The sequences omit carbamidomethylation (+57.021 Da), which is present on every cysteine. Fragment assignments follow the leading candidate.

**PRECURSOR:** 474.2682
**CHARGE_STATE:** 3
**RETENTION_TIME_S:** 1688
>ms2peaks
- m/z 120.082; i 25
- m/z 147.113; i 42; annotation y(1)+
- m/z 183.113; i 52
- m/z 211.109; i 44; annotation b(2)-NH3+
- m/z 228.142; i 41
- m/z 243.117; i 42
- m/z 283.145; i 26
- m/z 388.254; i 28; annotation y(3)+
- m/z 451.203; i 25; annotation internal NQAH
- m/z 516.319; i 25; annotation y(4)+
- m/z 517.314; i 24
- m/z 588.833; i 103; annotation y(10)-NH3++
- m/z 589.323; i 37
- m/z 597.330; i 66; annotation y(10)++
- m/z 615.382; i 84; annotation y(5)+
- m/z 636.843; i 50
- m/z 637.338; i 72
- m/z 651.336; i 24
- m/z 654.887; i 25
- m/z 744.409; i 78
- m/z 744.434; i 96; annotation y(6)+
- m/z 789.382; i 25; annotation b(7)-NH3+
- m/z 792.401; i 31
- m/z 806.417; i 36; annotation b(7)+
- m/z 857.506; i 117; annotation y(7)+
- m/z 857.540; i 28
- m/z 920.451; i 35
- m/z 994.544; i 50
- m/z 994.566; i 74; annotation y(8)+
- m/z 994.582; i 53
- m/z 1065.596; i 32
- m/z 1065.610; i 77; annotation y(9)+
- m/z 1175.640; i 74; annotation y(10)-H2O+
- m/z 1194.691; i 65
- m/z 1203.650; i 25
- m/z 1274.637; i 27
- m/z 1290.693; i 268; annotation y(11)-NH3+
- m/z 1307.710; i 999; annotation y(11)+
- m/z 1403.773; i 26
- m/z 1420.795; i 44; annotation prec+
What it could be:
1. LNQAHLEVQQLK (99%)
Modified residues: none
Formula: C62H105N19O19
Calculated mass: 1419.7834 Da
Share of listed intensity explained: 72%
Bond coverage: 10 of 11
Observed mass: 1419.783 Da

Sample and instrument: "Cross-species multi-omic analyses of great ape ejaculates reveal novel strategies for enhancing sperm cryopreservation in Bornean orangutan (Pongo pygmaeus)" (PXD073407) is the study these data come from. Organisms in this study: Pan troglodytes and Pongo pygmaeus. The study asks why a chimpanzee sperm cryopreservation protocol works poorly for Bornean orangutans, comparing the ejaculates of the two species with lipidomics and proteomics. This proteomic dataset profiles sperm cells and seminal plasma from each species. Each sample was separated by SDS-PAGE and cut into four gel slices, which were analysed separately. The sample: material: sperm cells. Digest: trypsin. The peptides were measured on Orbitrap Fusion.